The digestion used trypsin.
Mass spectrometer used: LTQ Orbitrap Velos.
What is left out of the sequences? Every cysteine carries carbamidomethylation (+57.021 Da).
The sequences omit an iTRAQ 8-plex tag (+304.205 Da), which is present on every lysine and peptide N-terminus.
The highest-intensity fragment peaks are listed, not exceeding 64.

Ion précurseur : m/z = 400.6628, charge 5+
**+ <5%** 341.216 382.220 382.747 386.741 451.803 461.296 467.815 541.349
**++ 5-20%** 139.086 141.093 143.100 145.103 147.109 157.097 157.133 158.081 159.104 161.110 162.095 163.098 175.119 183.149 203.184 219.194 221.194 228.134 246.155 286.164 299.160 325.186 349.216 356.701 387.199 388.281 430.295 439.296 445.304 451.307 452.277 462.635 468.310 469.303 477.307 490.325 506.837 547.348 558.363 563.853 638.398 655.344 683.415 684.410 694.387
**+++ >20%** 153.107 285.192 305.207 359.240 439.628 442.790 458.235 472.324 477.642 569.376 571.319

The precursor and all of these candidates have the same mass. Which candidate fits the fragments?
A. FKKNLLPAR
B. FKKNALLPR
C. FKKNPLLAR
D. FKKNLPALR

C
Match counts for b and y ions: 10 for A, 9 for B, 12 for C and 10 for D.

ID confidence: very high
Fragment ions: y(1) at 175.119, y(2) at 246.155, y(5)++ at 285.192, int(NPL) at 325.186, y(3) at 359.240, b(3)+++ at 439.628, b(2)++ at 442.790, b(1) at 452.277, y(4) at 472.324, b(4)+++ at 477.642, y(7)++ at 558.363, y(5) at 569.376, y(6) at 683.415